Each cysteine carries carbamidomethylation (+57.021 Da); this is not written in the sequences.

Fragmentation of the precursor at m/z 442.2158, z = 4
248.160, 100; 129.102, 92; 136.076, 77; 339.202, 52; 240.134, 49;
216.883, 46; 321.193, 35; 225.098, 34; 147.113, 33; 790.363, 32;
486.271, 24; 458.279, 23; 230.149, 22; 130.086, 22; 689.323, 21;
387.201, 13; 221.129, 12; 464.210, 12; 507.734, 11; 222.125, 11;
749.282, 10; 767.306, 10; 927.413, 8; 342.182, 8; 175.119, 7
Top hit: EKVFTFSHTYYDTK
Assignment confidence: high, 90%
Modified residues: none
Molecular formula: C83H116N18O25
Theoretical neutral mass: 1764.8359 Da
Precursor mass error: -1.0 ppm
Cleavages seen: 6 of 13
Protein: ABC transporter substrate-binding protein/permease (IGS65_004085, A0AAX1K5A2)
Species: Streptococcus mutans
Measured neutral mass: 1764.834 Da
Identified fragments:
y1-H2O	129.102
y1-NH3	130.086
immonium Y	136.076
y1	147.113
internal SH	225.098
a2	230.149
b2-H2O	240.134
y2	248.160
b3-H2O	339.202
y7++	464.210
b4-H2O	486.271
y8++	507.734
y5	689.323
y6	790.363
y7	927.413

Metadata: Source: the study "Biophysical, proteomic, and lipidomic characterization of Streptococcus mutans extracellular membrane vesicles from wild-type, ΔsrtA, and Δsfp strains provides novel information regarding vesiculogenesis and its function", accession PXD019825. Organism(s): Streptococcus mutans serotype C. Streptococcus mutans wild type and deletion mutants of sortase A and the 4'-phosphopantetheinyl transferase Sfp were compared. These runs are the proteomes of cytoplasmic membrane preparations from each strain. The design tests how the gene deletions change the membrane proteome. Sample details: material: cytoplasmic membrane; medium: Terleckyj defined medium; genotype: srtA deletion. Proteins were subjected to digestion with trypsin. The mass spectrometer was Q Exactive HF.